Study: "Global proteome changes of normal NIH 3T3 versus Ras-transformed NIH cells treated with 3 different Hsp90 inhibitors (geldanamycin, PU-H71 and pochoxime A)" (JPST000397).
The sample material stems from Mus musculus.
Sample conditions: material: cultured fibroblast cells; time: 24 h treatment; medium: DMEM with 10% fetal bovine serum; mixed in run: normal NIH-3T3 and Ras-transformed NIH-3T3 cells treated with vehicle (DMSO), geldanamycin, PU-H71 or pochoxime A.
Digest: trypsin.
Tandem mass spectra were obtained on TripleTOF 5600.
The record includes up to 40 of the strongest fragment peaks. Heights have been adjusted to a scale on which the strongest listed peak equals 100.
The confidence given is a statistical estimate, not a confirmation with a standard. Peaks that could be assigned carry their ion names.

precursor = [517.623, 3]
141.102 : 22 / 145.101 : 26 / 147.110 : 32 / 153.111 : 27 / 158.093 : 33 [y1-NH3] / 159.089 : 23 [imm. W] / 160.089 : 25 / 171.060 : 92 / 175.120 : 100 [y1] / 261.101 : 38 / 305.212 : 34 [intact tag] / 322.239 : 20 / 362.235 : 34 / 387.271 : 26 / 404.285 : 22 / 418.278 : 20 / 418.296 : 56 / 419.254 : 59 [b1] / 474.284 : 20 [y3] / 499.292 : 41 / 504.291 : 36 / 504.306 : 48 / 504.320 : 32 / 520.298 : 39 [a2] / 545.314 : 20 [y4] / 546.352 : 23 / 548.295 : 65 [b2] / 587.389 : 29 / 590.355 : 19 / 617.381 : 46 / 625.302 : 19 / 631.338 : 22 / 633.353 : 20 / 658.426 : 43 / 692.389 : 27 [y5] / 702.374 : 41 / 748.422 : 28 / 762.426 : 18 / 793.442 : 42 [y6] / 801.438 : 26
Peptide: [+304.2054]-NEPLTFAWLR
Certainty: 99%
Not ruled out: none
Elemental formula: C66[13C]7H111N18[15N]O18; Intensity explained: 33%; Cleavages seen: 7 of 9; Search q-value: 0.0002; Protein match: ATP-dependent RNA helicase SUPV3L1, mitochondrial (Supv3l1, Q80YD1); Taxon: Mus musculus; Observed mass: 1549.847 Da; Stretches of unproven order: P3-L4, W8-L9